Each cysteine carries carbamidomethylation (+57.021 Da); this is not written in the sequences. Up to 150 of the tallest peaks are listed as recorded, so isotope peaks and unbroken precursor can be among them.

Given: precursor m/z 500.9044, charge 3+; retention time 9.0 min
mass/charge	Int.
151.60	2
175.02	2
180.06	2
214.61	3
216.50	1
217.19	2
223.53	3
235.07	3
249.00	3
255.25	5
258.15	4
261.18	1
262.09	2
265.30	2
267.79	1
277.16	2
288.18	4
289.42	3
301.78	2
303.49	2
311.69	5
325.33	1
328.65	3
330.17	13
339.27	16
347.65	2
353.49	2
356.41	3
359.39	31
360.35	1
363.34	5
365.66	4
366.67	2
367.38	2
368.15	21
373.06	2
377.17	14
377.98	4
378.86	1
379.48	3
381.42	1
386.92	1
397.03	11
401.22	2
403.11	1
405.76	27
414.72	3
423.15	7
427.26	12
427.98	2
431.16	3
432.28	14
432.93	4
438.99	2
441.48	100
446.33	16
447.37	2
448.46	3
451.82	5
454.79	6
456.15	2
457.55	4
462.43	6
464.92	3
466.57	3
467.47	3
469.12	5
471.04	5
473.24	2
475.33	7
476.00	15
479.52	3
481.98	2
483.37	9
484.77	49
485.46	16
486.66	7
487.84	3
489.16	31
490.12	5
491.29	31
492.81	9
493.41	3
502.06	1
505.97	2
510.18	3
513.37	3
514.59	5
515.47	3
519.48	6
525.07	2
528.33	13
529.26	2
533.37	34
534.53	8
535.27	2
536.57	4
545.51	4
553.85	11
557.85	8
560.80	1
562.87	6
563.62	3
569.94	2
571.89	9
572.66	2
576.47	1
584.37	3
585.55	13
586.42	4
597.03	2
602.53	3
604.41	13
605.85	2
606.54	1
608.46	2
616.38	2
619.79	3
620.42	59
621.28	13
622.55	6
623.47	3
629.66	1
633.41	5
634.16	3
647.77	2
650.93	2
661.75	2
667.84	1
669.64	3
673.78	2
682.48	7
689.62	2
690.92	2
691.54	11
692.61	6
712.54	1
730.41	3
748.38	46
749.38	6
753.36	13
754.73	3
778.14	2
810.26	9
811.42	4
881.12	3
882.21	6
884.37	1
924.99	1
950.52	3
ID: HRSPGSMGASSSPSR
How sure: almost certain
Monoisotopic mass: 1499.6899 Da | Precursor error: +1.0 ppm | Backbone bonds with an ion: 6 of 14 | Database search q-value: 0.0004 | Protein match: Large ribosomal subunit protein uL3 (rplC, A0A1F2PKG9) | Protein positions: 140-154 | Observed mass: 1499.691 Da | Termini: one end was not made by the enzyme
What each peak is: {"359.39": "y3", "360.35": "y3 13C", "377.17": "b7^2", "397.03": "b8-H2O^2", "405.76": "b8^2", "441.48": "b9^2", "446.33": "y4", "447.37": "y4 13C", "476.00": "b10-H2O^2", "484.77": "b10^2", "528.33": "b11^2", "533.37": "y5", "534.53": "y5 13C", "571.89": "b12^2", "604.41": "y13^2 or b6-H2O", "620.42": "y6", "621.28": "y6 13C", "691.54": "y7", "692.61": "y7 13C", "748.38": "y8", "749.38": "y8 13C", "753.36": "b7", "810.26": "b8", "811.42": "b8 13C"}

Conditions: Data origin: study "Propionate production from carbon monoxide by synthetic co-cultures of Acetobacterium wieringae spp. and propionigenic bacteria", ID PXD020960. The study's record names Acetobacterium wieringae and Anaerotignum neopropionicum DSM 3847. Conditions of this sample: strain: Acetobacterium wieringae strain JM + Anaerotignum neopropionicum DSM 3847; material: cell pellet; treatment: carbon monoxide with 20 mM acetate; medium: basal medium with 1 mM formate, 0.1 g/L yeast extract, 20 mM acetate, CO/N2/CO2 (50:30:20) headspace; time: day 15; extract: SDS lysate, in-gel trypsin digest; fraction: gel slice 3. Proteolysis: trypsin. Setup: LTQ Orbitrap, CID. Fragment masses are of low resolution, good to about 0.5 m/z.